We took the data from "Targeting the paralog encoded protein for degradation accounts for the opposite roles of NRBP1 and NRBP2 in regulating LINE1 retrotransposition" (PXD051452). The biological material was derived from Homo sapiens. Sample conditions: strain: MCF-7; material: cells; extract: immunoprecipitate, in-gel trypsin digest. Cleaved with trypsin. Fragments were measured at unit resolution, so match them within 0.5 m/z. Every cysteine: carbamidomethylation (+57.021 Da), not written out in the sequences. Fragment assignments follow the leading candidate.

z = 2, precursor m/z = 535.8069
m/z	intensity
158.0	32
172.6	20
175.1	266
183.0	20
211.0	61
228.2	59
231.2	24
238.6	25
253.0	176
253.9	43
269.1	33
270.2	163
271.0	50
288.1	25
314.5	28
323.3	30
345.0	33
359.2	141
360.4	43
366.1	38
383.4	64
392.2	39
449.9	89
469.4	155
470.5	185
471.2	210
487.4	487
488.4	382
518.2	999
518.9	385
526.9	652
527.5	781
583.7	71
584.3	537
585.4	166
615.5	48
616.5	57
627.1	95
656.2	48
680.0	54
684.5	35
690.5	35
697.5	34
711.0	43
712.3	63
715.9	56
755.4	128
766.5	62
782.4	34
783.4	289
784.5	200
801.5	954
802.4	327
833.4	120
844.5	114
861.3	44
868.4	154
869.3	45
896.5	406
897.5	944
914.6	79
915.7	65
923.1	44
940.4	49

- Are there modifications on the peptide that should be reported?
  Nope.

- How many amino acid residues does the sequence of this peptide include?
  The peptide is 9 residues long.

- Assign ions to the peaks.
  y1 +R 175.1
y2 +L 288.1
y3 +A 359.2
y4 +Q 487.4
y7 +GQE 801.5
b2 +LR 270.2
b5 +GQE 584.3
b6 +Q 712.3
b7 +A 783.4
b8 +L 896.5
y1-17 158.0
y8-17 940.4
y8-18^2+ 470.5
b2-17 253.0
a7 755.4
parent-18^2+ 526.9
y3 iso1 360.4
b5 iso1 585.4
y7 iso1 802.4

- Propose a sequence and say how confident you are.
  LRGQEQALR
ID confidence: very strong

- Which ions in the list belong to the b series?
  b2, b5, b6, b7 and b8.

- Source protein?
  NEDD4-binding protein 3 (N4BP3, O15049), residues 477 to 485.